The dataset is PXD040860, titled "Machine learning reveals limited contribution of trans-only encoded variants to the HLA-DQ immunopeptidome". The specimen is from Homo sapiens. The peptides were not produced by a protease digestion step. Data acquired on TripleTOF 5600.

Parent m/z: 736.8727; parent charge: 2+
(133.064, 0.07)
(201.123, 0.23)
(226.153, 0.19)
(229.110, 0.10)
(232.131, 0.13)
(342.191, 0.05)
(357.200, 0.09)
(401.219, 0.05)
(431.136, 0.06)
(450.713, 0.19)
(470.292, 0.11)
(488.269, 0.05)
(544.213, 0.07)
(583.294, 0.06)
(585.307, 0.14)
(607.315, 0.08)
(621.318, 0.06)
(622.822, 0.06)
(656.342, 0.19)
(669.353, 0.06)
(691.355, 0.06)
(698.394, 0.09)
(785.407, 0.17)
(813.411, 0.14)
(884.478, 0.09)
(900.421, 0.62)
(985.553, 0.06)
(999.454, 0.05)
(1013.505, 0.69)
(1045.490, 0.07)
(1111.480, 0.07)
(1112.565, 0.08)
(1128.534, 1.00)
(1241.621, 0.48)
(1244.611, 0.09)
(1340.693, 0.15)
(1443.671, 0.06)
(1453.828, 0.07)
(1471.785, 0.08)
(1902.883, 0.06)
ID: DIPKMLDAEDIVN
Conf.: very high, 99%
Mods: none
Theoretical neutral mass: 1471.7228 Da
Precursor error: +5.4 ppm
Cleavages seen: 9 of 12
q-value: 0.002
Neutral mass: 1471.731 Da
Stretches of unproven order: D1-I2, P3-M5
Fragment assignments: 133.064 y1 | 232.131 y2 | 1244.611 y11 | 622.822 y11²⁺ | 229.110 b2 | 585.307 b5 | 698.394 b6 | 813.411 b7 | 884.478 b8 | 1013.505 b9 | 1128.534 b10 | 1241.621 b11 | 621.318 b11²⁺ | 1340.693 b12 | 1111.480 b10-NH3 | 201.123 a2 | 226.153 PK internal | 357.200 PKM internal | 656.342 PKMLDA internal